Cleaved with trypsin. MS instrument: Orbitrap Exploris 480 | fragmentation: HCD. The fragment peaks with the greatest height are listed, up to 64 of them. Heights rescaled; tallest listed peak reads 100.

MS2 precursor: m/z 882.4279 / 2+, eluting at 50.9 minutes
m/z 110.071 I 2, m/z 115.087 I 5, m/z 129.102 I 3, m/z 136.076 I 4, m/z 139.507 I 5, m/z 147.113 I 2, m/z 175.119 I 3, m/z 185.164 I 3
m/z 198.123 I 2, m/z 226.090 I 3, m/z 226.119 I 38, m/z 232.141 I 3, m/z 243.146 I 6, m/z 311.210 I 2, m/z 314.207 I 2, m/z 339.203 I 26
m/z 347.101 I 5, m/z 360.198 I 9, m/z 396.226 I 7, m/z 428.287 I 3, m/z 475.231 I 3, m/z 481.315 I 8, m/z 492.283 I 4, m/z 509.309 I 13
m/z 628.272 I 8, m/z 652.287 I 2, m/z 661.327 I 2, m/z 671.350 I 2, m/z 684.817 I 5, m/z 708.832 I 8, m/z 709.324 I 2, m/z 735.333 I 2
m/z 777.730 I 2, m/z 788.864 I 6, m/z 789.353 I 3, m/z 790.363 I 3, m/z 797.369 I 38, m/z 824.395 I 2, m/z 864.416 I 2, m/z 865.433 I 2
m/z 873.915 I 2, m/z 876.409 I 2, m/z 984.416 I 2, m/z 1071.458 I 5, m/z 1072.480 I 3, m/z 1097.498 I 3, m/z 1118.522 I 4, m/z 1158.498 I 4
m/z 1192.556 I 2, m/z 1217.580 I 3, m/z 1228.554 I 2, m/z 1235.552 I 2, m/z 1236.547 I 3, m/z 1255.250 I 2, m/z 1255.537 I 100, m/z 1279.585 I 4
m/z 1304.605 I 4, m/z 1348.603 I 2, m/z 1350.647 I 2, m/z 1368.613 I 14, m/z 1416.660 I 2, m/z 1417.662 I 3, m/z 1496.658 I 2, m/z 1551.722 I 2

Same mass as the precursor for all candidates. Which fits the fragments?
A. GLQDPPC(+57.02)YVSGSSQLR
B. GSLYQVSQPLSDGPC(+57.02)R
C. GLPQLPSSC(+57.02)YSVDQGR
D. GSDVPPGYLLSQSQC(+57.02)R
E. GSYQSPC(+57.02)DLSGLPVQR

C; GLPQLPSSC(+57.02)YSVDQGR. b and y ions matched: 4 for A, 1 for B, 17 for C, 1 for D and 1 for E.

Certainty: high
Marked peaks: immonium Y (136.076), y1+ (175.119), PQ-CO internal (198.123), PQ internal (226.119), y2+ (232.141), LPQ internal (339.203), y3+ (360.198), b4+ (396.226), y4+ (475.231), a5+ (481.315), b5-NH3+ (492.283), b5+ (509.309), y11++ (628.272), y6+ (661.327), y12++ (684.817), y14-NH3++ (788.864), y14++ (797.369), y7+ (824.395), precursor-NH3++ (873.915), y8+ (984.416), y9+ (1071.458), y10+ (1158.498), y11+ (1255.537), y12+ (1368.613), y13+ (1496.658)